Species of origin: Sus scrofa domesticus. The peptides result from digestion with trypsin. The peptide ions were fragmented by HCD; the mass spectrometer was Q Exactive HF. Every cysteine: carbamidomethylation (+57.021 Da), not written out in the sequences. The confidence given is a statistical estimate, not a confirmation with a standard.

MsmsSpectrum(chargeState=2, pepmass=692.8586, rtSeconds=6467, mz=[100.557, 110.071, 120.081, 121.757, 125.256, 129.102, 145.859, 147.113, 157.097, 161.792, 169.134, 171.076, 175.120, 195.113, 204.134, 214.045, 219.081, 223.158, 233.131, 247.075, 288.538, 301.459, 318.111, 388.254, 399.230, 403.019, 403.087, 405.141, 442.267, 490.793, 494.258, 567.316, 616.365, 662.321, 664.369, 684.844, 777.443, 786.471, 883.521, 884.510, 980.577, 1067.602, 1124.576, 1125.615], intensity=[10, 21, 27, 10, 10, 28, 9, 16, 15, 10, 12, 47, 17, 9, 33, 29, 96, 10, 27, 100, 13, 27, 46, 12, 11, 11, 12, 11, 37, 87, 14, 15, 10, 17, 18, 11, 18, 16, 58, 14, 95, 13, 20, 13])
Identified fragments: 147.113 (y(1)), 204.134 (y(2)), 388.254 (y(4)), 616.365 (y(6)), 786.471 (y(8)), 883.521 (y(9)), 442.267 (y(9) 2+), 980.577 (y(10)), 490.793 (y(10) 2+), 1067.602 (y(11)), 247.075 (b(2)), 318.111 (b(3)), 405.141 (b(4)), 129.102 (y(1)-H2O), 219.081 (a(2)), 195.113 (internal-PP), 494.258 (internal-PPGIE), 567.316 (internal-PGIEVA)
Putative peptide: DMASPPGIEVALGK
ID confidence: 99%
Other possibilities: -
Mass error: -3.0 ppm | Intensity explained: 61% | Bonds covered: 9 of 13 | Measured neutral mass: 1383.703 Da